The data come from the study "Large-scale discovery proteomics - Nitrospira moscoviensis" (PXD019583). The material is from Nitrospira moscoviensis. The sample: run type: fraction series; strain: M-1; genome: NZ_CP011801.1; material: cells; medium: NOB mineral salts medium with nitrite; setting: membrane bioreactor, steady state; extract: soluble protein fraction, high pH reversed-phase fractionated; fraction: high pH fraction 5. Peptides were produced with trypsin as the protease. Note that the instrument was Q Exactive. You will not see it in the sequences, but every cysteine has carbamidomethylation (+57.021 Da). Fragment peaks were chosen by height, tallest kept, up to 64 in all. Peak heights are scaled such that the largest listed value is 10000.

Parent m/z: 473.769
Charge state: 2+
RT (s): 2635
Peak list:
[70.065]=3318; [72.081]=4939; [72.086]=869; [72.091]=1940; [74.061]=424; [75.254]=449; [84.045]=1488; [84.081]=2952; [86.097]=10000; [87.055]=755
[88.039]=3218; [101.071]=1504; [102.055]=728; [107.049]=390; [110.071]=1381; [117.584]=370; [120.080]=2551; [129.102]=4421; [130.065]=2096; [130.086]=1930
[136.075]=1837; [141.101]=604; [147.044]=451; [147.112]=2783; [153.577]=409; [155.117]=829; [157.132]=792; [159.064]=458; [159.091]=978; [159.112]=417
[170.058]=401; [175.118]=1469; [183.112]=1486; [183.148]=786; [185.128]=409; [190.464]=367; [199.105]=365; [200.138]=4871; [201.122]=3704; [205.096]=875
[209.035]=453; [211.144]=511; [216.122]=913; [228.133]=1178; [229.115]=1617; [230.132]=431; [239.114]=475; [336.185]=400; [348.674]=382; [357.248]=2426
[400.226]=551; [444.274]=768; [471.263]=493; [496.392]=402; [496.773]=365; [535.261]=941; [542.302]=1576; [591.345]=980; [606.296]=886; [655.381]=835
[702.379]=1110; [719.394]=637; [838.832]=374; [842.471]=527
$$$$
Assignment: NLQFSPIK
Confidence: very high, 99%
Next best: none found
Elemental formula: C44H71N11O12 | Share of listed intensity explained: 49% | From protein: AmmeMemoRadiSam system protein B (NITMOv2_3296, A0A0K2GFQ7) | Residues: 17-24 | Protein's organism: Nitrospira moscoviensis | Precursor neutral mass: 945.523 Da | Order taken from the database: N1-L2, P6-I7
Peak annotations: y1 147.112, y3 357.248, y4 444.274, y5 591.345, y6 719.394, b2 228.133, y1-H2O 129.102, y1-NH3 130.086, y6-NH3 702.379, a1 87.055, a2 200.138, imm(P) 70.065, imm(Q-NH3) 84.045, imm(K-NH3) 84.081, imm(L/I) 86.097, imm(Q) 101.071, imm(F) 120.080